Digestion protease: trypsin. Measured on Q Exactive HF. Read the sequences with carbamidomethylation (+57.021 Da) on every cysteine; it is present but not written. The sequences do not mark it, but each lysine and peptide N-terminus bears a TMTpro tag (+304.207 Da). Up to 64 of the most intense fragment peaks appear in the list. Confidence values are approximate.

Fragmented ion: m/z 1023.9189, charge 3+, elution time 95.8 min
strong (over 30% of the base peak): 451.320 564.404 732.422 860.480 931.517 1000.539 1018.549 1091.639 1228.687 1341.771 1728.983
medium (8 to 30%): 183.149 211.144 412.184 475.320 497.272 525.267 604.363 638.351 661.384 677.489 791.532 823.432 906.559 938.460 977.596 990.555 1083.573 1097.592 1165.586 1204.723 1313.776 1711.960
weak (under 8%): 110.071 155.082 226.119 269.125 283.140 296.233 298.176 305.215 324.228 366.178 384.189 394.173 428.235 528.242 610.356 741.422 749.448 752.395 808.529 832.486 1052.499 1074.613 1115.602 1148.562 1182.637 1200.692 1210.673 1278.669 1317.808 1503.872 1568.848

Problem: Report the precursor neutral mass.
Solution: 3068.735 Da, the result of (m/z minus 1.00728) times 3.

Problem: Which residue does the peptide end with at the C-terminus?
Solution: K, that is, lysine.

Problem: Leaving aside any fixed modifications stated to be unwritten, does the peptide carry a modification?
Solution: None to report.

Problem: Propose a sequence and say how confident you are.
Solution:
1) GIEGAQASPLIPGAGEIINADNIIK (very high)

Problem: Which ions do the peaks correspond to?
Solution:
155.082 internal PG
183.149 internal PL-28
211.144 internal PL
226.119 internal PGA
283.140 internal PGAG
298.176 internal SPL
305.215 intact tag
324.228 internal PLI
384.189 internal QASP
412.184 internal PGAGE
451.320 y(1)
475.320 b(2)
525.267 internal PGAGEI
564.404 y(2)
604.363 b(3)
661.384 b(4)
677.489 y(3)
732.422 b(5)
791.532 y(4)
832.486 a(6)
860.480 b(6)
906.559 y(5)
931.517 b(7)
977.596 y(6)
990.555 a(8)
1000.539 b(8)-18
1018.549 b(8)
1074.613 y(7)-17
1091.639 y(7)
1097.592 b(9)-18
1115.602 b(9)
1200.692 a(10)
1204.723 y(8)
1210.673 b(10)-18
1228.687 b(10)
1313.776 a(11)
1317.808 y(9)
1341.771 b(11)
1503.872 y(11)
1711.960 y(14)-17
1728.983 y(14)

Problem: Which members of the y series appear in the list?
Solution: y1, y2, y3, y4, y5, y6, y7, y8, y9, y11 and y14.

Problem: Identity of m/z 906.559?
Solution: The peak at m/z 906.559 is the ion y(5), which here means the last 5 residues (DNIIK), charge 1+.

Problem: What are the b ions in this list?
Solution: b2, b3, b4, b5, b6, b7, b8, b9, b10 and b11.

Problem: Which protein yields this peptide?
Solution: ATP-binding cassette sub-family D member 3 (Abcd3, P16970), residues 417 to 441.